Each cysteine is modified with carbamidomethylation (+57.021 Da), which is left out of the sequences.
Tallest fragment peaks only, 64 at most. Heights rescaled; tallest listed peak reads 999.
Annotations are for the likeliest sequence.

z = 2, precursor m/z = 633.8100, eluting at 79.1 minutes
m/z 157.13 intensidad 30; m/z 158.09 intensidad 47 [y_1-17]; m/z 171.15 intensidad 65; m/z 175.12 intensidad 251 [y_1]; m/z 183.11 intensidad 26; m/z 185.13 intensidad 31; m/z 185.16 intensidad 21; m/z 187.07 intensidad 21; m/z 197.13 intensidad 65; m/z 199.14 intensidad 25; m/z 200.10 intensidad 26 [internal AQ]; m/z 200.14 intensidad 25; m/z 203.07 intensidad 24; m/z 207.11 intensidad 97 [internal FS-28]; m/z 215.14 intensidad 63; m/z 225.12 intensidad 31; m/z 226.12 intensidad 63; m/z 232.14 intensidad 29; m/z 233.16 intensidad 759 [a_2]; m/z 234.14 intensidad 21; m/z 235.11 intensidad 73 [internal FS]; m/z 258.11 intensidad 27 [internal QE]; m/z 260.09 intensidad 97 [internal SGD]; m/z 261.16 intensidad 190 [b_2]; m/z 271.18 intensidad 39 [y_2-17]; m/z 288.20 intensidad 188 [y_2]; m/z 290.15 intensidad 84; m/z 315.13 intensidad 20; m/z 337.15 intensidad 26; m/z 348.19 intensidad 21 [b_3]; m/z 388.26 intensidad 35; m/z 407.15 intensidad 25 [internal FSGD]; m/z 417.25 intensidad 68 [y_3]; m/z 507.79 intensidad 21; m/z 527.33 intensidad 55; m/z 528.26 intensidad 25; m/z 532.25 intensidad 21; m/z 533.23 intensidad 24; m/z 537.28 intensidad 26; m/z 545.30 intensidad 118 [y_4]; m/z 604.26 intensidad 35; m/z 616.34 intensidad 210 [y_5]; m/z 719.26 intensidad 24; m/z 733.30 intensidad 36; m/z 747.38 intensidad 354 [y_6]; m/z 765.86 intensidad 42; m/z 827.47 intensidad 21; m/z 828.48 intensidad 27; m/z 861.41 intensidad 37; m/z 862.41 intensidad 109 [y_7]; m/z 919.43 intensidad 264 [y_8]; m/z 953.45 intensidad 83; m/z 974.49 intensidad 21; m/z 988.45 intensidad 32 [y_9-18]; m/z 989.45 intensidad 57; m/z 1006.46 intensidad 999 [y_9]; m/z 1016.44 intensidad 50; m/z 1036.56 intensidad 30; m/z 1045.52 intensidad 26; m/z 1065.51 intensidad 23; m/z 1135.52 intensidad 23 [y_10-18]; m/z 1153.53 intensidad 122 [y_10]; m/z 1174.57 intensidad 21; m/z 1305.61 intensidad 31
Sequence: LFSGDMAQEIR [confident]
Formula: C54H87N15O18S | Theoretical neutral mass: 1265.6074 Da | Error: -1.6 ppm | Share of listed intensity explained: 74% | Backbone bonds with an ion: 10 of 10 | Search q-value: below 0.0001 | Source protein: Proline iminopeptidase (pip, Q5LWK9) | Organism: Ruegeria pomeroyi | Stretches of unproven order: none

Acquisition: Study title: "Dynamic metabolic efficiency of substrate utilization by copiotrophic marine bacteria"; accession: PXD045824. Organisms in this study: Alteromonas macleodii and Ruegeria pomeroyi DSS-3. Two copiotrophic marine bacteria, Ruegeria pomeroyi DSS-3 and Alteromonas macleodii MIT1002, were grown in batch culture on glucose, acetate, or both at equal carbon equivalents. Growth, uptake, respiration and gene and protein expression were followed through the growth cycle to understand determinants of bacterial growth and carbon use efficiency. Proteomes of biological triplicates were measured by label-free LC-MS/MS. Sample details: strain: DSS-3; material: cells; medium: glucose + acetate. Proteins were proteolysed with trypsin. MS used: Orbitrap Fusion.